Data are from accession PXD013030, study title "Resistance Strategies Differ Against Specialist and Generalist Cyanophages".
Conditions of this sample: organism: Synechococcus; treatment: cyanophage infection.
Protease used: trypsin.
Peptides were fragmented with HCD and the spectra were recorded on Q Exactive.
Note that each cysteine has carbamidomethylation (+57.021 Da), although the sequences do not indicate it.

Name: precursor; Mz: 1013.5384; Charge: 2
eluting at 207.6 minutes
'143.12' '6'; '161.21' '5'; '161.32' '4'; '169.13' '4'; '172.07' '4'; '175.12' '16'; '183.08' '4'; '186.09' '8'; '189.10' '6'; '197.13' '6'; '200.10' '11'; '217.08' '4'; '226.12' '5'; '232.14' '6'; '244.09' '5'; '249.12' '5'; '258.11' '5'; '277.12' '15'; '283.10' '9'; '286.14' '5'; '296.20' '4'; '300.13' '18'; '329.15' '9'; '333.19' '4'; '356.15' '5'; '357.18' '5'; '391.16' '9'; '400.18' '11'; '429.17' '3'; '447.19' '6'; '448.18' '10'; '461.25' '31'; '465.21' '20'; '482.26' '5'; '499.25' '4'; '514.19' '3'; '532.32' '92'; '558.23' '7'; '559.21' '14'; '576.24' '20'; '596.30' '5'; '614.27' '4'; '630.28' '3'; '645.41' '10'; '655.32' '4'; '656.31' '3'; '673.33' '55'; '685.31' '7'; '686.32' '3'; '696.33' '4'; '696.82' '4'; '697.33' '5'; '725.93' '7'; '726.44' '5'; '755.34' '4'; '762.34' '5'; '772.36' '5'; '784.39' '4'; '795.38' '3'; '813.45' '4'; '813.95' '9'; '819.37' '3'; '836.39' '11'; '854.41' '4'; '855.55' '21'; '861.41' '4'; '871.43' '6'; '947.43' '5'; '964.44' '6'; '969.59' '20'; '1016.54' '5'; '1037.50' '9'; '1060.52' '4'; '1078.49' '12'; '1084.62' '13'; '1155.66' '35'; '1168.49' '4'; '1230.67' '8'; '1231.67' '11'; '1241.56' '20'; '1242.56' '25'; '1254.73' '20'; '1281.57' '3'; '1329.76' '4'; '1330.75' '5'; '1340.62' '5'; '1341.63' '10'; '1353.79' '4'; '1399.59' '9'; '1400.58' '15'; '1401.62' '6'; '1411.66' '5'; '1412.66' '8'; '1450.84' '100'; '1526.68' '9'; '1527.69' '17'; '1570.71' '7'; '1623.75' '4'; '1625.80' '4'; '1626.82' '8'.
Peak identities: y1 (175.12), y4 (532.32), y5 (645.41), y7 (855.55), y8 (969.59), y9 (1084.62), y10 (1155.66), y11 (1254.73), y12 (1353.79), y13 (1450.84), y13^2 (725.93), b2 (277.12), b3 (391.16), b4 (448.18), b5 (576.24), b7 (772.36), b8 (871.43), b5-18 (558.23), b5-17 (559.21), b7-17 (755.34), b8-17 (854.41), a2 (249.12), int. PV-28 (169.13), int. NG (172.07), int. GQ (186.09), int. PV (197.13), int. QP (226.12), int. EN (244.09), int. VAD (286.14), int. PVV (296.20), int. NGQ (300.13), int. VADN (400.18), int. PVVAD (482.26), int. PVVADN (596.30)
Sequence: FENGQPVVADNPIIPFIR (99%)
Chemical formula: C94H144N24O26
Error: -3.0 ppm
Explained intensity: 50%
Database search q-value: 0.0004
Observed mass: 2025.062 Da
Stretches of unproven order: F1-E2, P12-I13, P15-I17